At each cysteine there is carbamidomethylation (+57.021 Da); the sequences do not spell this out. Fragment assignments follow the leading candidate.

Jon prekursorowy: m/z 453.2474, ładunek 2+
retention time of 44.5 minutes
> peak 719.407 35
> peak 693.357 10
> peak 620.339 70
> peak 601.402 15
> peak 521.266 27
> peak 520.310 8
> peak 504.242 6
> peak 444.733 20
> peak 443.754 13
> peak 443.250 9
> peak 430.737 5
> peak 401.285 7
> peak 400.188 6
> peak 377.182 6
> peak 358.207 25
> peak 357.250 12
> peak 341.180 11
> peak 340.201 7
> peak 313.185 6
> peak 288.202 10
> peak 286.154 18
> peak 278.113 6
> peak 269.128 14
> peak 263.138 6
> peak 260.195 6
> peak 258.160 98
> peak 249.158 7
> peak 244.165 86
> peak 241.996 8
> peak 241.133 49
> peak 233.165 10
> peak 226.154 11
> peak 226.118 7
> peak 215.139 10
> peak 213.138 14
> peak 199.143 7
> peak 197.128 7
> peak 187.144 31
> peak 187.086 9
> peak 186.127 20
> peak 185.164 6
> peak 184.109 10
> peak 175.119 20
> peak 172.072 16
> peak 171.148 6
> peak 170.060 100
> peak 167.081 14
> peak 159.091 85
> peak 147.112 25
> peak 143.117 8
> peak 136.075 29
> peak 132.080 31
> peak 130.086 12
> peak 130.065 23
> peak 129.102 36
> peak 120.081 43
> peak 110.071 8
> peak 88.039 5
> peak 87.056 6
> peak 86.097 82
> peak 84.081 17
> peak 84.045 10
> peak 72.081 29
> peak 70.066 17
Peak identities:
y1 +K: 147.112
y2 +P: 244.165
y3 +N: 358.207
y4 +Y: 521.266
y5 +V: 620.339
y6 +V: 719.407
b2 +WV: 286.154
y1-H2O: 129.102
y1-NH3: 130.086
y2-H2O: 226.154
y3-NH3: 341.180
y4-NH3: 504.242
a2: 258.160
prec-NH3++: 444.733
int. VV-CO: 171.148
int. VV: 199.143
int. VY: 263.138
int. YN: 278.113
int. VYN: 377.182
imm. P: 70.066
imm. V: 72.081
imm. K-NH3: 84.081
imm. N: 87.056
imm. Y: 136.075
imm. W: 159.091
Peptide matches:
#1 WVVYNPK (prob. 0.99)
Calculated mass: 904.4807 Da
Error: -0.5 ppm
Bond coverage: 6 of 6
Taxon: Nasonia vitripennis
Residues whose order the peaks leave open: none

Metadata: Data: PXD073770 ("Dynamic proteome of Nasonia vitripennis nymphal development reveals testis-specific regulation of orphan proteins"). Biological source: Nasonia vitripennis. Proteolytic enzyme: trypsin. Source instrument: Q Exactive HF.